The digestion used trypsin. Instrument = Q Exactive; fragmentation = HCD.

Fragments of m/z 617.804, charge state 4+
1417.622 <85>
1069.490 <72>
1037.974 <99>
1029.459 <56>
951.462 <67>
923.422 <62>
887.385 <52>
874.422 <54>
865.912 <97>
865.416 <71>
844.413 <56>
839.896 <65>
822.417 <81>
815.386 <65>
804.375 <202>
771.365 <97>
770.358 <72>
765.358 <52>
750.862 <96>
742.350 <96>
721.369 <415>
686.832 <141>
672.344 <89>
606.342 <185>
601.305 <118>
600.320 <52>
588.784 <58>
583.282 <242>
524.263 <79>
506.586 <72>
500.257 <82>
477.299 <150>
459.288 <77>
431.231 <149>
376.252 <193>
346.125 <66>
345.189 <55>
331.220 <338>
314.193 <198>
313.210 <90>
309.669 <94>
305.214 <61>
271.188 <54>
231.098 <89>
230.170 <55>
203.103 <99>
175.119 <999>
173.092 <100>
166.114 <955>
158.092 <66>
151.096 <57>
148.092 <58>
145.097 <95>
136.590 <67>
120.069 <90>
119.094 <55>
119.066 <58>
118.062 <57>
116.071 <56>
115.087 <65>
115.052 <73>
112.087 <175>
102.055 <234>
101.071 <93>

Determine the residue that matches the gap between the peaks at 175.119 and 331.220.
Measured gap 156.101 versus residue mass 156.101: a match to arginine (R).

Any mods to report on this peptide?
Yes. Mods: a TMTpro tag on the N-terminus.

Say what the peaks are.
y1 +R 175.119, y2 +R 331.220, y2 2+ 166.114, y5 2+ +TAD 309.669, y6 2+ +A 345.189, y8 2+ +AT 431.231, y10 2+ +GE 524.263, y11 2+ +E 588.784, y14 3+ +QGR 506.586, y16 2+ +TE 874.422, y16 3+ 583.282, b1 +[TMTpro]-A 376.252, b2 +T 477.299, b3 +E 606.342, b4 +D 721.369, b5 +T 822.417, b6 +E 951.462, b12 2+ 804.375, b13 2+ +A 839.896, b18 2+ 1069.490, b19 3+ +R 765.358, y1-NH3 158.092, y2-H2O 313.210, y2-NH3 314.193, y4-NH3 500.257, y5-H2O 600.320, y5-NH3 601.305, y6-NH3 672.344, y13-NH3 2+ 686.832, y14-NH3 2+ 750.862, y15-NH3 2+ 815.386, y16-H2O 2+ 865.416, y16-NH3 2+ 865.912, y17-NH3 2+ 923.422, y19-H2O 2+ 1037.974, b2-H2O 459.288, internal AT-CO 145.097, internal AT 173.092, internal TE-CO 203.103, internal TE 231.098, internal TED 346.125, immonium Q 101.071, immonium E 102.055, immonium R-NH3 112.087, whole tag 305.214

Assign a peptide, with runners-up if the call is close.
[TMTpro]-ATEDTEQGREGEATATADRR (very strong)

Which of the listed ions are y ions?
y1, y2, y5, y6, y8, y10, y11, y14 and y16.